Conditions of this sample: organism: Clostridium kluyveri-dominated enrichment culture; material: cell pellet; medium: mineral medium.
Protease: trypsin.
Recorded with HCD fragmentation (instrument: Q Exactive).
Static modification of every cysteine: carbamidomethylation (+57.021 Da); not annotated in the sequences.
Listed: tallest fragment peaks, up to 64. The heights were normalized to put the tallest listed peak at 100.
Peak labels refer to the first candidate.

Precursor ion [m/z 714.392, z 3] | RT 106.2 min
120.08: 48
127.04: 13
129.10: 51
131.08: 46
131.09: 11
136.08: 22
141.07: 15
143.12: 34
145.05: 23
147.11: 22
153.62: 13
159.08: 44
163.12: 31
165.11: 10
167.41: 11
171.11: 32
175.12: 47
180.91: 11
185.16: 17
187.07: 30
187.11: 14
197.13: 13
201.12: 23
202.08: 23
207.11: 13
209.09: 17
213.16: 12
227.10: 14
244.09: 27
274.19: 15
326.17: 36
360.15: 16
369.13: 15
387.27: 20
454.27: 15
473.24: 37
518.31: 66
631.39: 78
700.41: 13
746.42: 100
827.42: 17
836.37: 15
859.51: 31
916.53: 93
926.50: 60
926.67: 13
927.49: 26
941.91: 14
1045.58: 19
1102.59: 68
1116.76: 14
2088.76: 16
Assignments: 175.12 [y1 +R], 274.19 [y2 +V], 387.27 [y3 +I], 518.31 [y4 +M], 631.39 [y5 +I], 746.42 [y6 +D], 859.51 [y7 +L], 916.53 [y8 +G], 1045.58 [y9 +E], 1102.59 [y10 +G], 159.08 [b2 +SA], 360.15 [b4 +SN], 473.24 [b5 +L], 827.42 [b8 +KPE], 926.50 [b9 +V], 141.07 [b2-H2O], 131.08 [a2], 143.12 [int LG-CO], 171.11 [int LG], 185.16 [int VL-CO], 187.07 [int GE], 202.08 [int SN], 213.16 [int VL], 227.10 [int PE], 244.09 [int GEG], 326.17 [int PEV], 454.27 [int KPEV]
Candidate: SASNLKPEVLGEGLDIMIVR
Confidence: very strong
Modified residues: none
Elemental formula: C93H161N25O30S
Monoisotopic mass: 2140.1562 Da
Backbone bonds with an ion: 15 of 19
Neutral mass: 2140.154 Da